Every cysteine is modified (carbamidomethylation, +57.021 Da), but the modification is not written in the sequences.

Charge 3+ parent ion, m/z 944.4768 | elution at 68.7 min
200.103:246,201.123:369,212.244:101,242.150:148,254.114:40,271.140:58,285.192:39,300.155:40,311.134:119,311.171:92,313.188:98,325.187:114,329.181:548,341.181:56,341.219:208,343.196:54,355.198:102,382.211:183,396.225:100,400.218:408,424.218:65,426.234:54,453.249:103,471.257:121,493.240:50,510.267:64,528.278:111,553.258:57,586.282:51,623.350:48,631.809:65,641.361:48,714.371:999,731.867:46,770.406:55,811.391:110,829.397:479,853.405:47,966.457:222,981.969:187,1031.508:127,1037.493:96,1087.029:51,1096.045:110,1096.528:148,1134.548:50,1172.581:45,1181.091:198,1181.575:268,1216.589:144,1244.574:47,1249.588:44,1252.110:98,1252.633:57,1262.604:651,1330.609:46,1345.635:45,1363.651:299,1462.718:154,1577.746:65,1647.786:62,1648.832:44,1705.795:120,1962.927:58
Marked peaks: {"341.219": "y3", "714.371": "y6", "829.397": "y7", "966.457": "y8", "1037.493": "y9", "1262.604": "y11", "631.809": "y11²⁺", "1363.651": "y12", "1462.718": "y13", "731.867": "y13²⁺", "1577.746": "y14", "1705.795": "y15", "853.405": "y15²⁺", "1962.927": "y18", "981.969": "y18²⁺", "1031.508": "y19²⁺", "1181.091": "y22²⁺", "1216.589": "y23²⁺", "1252.110": "y24²⁺", "201.123": "b2", "329.181": "b3", "400.218": "b4", "471.257": "b5", "528.278": "b6", "641.361": "b7", "770.406": "b8", "1345.635": "y12-H2O", "1087.029": "y20-H2O²⁺", "1172.581": "y22-NH3²⁺", "311.171": "b3-H2O", "382.211": "b4-H2O", "453.249": "b5-H2O", "510.267": "b6-H2O", "623.350": "b7-H2O", "200.103": "QA internal", "242.150": "LQ internal", "271.140": "QAA internal", "300.155": "GLE internal", "313.188": "LQA internal", "426.234": "VTPQ internal"}
Match: SLQAAGLEVGSIQDVTPQAHN[Deamidated]GCRPPK
Match probability: 99%
PTMs: deamidation on N21
Chemical formula: C119H195N37O41S
Backbone bonds with an ion: 18 of 26
Source protein: 30S ribosomal protein S11 (rpsK, A0ACD4B3U1)
Protein positions: 102-128
Observed mass: 2830.409 Da

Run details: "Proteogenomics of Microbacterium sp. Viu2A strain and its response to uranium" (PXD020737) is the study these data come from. Source species: Microbacterium sp. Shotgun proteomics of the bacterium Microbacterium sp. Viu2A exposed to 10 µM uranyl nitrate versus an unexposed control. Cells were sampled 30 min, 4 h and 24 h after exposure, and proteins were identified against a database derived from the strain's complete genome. Sample details: strain: Viu2A. Proteins were cut into peptides with trypsin. These spectra were measured on Q Exactive HF.